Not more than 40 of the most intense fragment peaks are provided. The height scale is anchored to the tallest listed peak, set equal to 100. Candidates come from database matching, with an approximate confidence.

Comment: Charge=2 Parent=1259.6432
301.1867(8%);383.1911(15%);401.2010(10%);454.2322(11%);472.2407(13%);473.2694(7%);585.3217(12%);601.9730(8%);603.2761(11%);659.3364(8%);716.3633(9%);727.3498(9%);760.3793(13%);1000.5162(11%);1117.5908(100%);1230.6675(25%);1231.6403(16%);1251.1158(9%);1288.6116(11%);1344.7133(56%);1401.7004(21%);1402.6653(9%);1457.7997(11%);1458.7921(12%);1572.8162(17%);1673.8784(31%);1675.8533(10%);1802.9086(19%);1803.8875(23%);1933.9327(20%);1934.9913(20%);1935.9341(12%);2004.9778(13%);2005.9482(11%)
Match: IELSAAMETDINLPFLTADATGPK
Match probability: 0.99
Mods: none
Chemical formula: C111H180N26O38S
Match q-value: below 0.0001
Protein: Chaperone protein DnaK (dnaK, Q1D7I0)
Organism: Myxococcus xanthus
Neutral mass: 2517.272 Da
Residues the ladder does not order: I1-A5, P14-L16, A18-D19, A20-T21, G22-K24
Ion assignments:
301.1867(8%) (y3);383.1911(15%) (?);401.2010(10%) (ELSA internal);454.2322(11%) (?);472.2407(13%) (?);473.2694(7%) (y5);585.3217(12%) (b6);601.9730(8%) (?);603.2761(11%) (?);659.3364(8%) (y7);716.3633(9%) (b7);727.3498(9%) (?);760.3793(13%) (y8);1000.5162(11%) (?);1117.5908(100%) (y11);1230.6675(25%) (y12);1231.6403(16%) (?);1251.1158(9%) (precursor-NH3++);1288.6116(11%) (b12);1344.7133(56%) (y13);1401.7004(21%) (b13);1402.6653(9%) (?);1457.7997(11%) (y14);1458.7921(12%) (y14 M+1);1572.8162(17%) (y15);1673.8784(31%) (y16);1675.8533(10%) (?);1802.9086(19%) (y17);1803.8875(23%) (?);1933.9327(20%) (y18);1934.9913(20%) (?);1935.9341(12%) (?);2004.9778(13%) (y19);2005.9482(11%) (?)

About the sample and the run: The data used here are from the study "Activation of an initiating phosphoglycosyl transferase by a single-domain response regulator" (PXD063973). The sample analysed here came from Myxococcus xanthus DK 1622. The sample: strain: DK1622 background; material: cells. The sample was digested using trypsin. The measurements used Orbitrap Exploris 480 as the mass spectrometer and HCD for fragmentation.